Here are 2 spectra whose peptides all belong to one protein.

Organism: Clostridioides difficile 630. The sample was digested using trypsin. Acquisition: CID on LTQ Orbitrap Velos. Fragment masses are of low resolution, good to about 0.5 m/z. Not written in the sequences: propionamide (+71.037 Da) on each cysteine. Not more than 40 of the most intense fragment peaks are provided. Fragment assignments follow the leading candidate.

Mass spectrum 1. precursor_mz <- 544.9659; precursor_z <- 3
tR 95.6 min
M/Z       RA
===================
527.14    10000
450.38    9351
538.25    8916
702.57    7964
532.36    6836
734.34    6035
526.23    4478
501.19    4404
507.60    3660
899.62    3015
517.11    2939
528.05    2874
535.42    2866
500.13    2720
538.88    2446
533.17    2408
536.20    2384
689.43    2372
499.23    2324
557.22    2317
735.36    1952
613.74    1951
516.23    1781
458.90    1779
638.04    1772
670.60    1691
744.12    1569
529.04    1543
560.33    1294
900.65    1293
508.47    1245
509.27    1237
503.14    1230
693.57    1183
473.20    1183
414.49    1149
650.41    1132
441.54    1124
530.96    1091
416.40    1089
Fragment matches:
  416.40 b7++
  450.38 y8++
  500.13 y9++
  560.33 y5
  638.04 y11++
  689.43 y6
  702.57 y12++
  734.34 b6
  735.36 b6 iso1
  744.12 b13++
  899.62 y8
  900.65 y8 iso1
Suggested sequence: TKEEFVPLEEGKVK (0.99)

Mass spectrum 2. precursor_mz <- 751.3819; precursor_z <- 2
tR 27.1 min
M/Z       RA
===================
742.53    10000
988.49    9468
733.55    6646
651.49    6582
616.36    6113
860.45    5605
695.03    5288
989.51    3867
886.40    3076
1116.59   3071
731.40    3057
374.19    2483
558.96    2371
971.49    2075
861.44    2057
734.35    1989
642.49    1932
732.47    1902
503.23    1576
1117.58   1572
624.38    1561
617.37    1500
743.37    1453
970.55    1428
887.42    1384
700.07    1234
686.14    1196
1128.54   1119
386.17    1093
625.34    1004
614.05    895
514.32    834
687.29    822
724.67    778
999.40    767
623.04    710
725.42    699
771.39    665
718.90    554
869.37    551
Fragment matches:
  374.19 y4
  386.17 b4
  503.23 y5
  514.32 b5
  558.96 y10++
  614.05 y11-H2O++
  616.36 y6
  617.37 y6 iso1
  623.04 y11++
  624.38 b6-H2O
  642.49 b6 or y12-H2O++
  651.49 y12++
  695.03 y13++
  731.40 y7
  732.47 y7 iso1
  742.53 prec-H2O++
  771.39 b7
  860.45 y8
  861.44 y8 iso1
  869.37 b8-NH3
  886.40 b8
  887.42 b8 iso1
  970.55 y9-H2O
  971.49 y9-NH3 or a9
  988.49 y9
  989.51 y9 iso1
  999.40 b9
  1116.59 y10
  1117.58 y10 iso1
  1128.54 b10
Suggested sequence: LSGQKQEDLEAGAR (0.99)

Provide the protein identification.
Cysteine--tRNA ligase (cysS, Q18CD5).

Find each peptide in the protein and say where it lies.
TKEEFVPLEEGKVK (10-23), LSGQKQEDLEAGAR (153-166).

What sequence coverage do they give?
28 of its 465 residues (6%).